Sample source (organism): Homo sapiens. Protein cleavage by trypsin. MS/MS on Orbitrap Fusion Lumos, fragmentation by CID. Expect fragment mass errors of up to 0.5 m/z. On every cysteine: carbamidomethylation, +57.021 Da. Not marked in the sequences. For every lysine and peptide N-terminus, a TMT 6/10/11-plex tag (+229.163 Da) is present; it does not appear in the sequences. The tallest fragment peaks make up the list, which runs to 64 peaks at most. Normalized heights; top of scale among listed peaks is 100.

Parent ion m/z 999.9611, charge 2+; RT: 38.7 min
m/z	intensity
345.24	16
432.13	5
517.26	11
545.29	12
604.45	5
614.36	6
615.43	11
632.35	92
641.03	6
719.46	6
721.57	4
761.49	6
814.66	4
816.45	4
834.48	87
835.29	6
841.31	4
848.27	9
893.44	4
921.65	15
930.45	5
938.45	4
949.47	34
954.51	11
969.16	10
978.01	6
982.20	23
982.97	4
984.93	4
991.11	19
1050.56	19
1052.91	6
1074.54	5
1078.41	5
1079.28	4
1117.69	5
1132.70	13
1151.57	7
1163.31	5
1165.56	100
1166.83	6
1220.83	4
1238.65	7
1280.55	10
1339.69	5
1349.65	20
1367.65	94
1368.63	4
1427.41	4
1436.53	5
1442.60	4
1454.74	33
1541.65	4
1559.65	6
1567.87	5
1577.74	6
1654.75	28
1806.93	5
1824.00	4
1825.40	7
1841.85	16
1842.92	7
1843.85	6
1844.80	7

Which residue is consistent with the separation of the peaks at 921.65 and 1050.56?
A gap of 128.91 fits glutamate (E), residue mass 129.04.

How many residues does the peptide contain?
Length: 16 residues.

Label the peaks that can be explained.
761.49 y6, 848.27 y7, 949.47 y8, 1078.41 y9, 1165.56 y10, 1280.55 y11, 641.03 y11++, 1367.65 y12, 1454.74 y13, 1567.87 y14, 1654.75 y15, 345.24 b1, 432.13 b2, 545.29 b3, 719.46 b5, 834.48 b6, 921.65 b7, 1050.56 b8, 1151.57 b9, 1238.65 b10, 1577.74 b13, 816.45 b6-H2O, 1806.93 b15-H2O, 604.45 a4, 893.44 a7, 1339.69 a11, 517.26 a3 or y4-H2O, 615.43 y5-NH3 or b4-NH3, 632.35 y5 or b4, 1349.65 b11-H2O or y12-H2O, 991.11 parent-H2O++, 835.29 b6 isotope, 1368.63 y12 isotope

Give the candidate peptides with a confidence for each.
- DSISSDSETSEPLSCR [firm, 99%]

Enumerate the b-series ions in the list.
b1, b2, b3, b5, b6, b7, b8, b9, b10 and b13.

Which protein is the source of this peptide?
Lysine-specific demethylase 4A (KDM4A, O75164), residues 519 to 534.

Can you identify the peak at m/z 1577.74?
m/z 1577.74 represents b13, namely the first 13 residues (DSISSDSETSEPL), charge 1+.